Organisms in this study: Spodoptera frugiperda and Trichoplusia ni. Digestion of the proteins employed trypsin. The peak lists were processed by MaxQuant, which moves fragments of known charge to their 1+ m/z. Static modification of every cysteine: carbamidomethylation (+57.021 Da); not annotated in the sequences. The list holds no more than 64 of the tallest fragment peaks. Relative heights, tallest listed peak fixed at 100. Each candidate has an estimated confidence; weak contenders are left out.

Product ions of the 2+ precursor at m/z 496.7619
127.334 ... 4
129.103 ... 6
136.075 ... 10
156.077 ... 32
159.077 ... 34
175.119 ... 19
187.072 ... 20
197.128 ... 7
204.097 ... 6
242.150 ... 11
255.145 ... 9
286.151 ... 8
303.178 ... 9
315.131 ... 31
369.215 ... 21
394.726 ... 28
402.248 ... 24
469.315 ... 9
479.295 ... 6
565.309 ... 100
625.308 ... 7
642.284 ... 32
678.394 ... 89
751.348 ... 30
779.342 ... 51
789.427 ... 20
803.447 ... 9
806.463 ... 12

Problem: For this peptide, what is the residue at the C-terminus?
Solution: Arginine, R.

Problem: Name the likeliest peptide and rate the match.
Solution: DAQIYVQR, near certain, 99%

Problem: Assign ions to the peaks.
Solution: imm. Y (136.08), a2+ (159.08), y1+ (175.12), b2+ (187.07), QI internal (242.15), y2-NH3+ (286.15), y2+ (303.18), b3+ (315.13), y3+ (402.25), y4+ (565.31), y5+ (678.39), y6-NH3+ (789.43)

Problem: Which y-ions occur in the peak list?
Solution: y1, y2, y3, y4 and y5.

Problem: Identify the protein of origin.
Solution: Protein KIAA0100 isoform X1 (LOC118281687, A0A9R0F338, Spodoptera frugiperda), residues 961 to 968 (shared; other genes: 2).

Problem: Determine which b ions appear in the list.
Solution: b2 and b3.

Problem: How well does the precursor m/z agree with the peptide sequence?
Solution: theoretical_mz=496.7616; error=+0.6 ppm.